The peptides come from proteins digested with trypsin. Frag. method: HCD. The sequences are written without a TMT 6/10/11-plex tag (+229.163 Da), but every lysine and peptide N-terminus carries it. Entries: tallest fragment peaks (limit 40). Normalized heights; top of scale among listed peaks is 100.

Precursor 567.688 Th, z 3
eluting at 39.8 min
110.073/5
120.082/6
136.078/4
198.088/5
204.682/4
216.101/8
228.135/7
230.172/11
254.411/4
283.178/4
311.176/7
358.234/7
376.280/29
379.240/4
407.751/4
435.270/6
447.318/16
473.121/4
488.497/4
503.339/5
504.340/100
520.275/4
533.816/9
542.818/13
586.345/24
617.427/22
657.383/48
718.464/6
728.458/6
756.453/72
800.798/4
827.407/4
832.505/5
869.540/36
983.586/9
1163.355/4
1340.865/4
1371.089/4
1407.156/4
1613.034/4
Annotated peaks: 376.280 (y1) | 447.318 (y2) | 504.340 (y3) | 617.427 (y4) | 718.464 (y5) | 358.234 (b1) | 586.345 (b3) | 657.383 (b4) | 756.453 (b5) | 869.540 (b6) | 983.586 (b7) | 407.751 (y6-H2O(2+)) | 728.458 (a5) | 198.088 (internal-NT-H2O) | 216.101 (internal-NT) | 228.135 (internal-LN) | 230.172 (cleaved tag)
Call: QLDAVLNTLGAK
Est. probability: 99%
Other candidates: none
Modified residues: only the fixed ones | Monoisotopic mass: 1700.0238 Da | Share of listed intensity explained: 78% | Bond coverage: 10 of 11 | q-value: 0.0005 | Residues whose order the peaks leave open: L2-D3